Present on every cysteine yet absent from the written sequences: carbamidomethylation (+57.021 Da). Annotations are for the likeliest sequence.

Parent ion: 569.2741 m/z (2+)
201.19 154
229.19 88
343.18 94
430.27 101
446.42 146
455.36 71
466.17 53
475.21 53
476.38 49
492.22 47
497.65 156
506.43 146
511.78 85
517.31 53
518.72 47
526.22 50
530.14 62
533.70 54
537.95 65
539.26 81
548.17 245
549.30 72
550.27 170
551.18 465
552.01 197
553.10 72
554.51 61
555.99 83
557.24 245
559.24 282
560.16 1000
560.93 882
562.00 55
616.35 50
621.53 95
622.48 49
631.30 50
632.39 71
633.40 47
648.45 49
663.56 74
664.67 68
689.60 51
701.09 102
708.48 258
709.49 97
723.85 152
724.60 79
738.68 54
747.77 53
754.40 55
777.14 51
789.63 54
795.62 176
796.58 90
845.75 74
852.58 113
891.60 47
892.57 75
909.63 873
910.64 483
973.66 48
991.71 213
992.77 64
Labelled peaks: {"506.43": "y4", "621.53": "y5 +D", "708.48": "y6 +S", "795.62": "y7 +S", "852.58": "y8 +G", "909.63": "y9 +G", "455.36": "y9^2", "229.19": "b2 +DL", "343.18": "b4 +GG", "430.27": "b5 +S", "517.31": "b6 +S", "632.39": "b7 +D", "991.71": "b10 +PYV", "891.60": "y9-H2O", "446.42": "y9-H2O^2", "973.66": "b10-H2O", "201.19": "a2", "560.16": "parent-H2O^2", "622.48": "y5+i", "709.49": "y6+i", "796.58": "y7+i", "910.64": "y9+i", "992.77": "b10+i"}
Leading candidate: DLGGSSDPYVK
P(correct): 99%
Modifications: none
Precursor mass error: -1.2 ppm
Explained intensity: 49%
Backbone bonds with an ion: 7 of 10
Stretches of unproven order: D1-L2, P8-V10

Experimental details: Biological source: Selaginella moellendorffii. Protein digestion was performed with trypsin. Instrument: Orbitrap Fusion Lumos. Fragment m/z values are accurate only to about 0.5.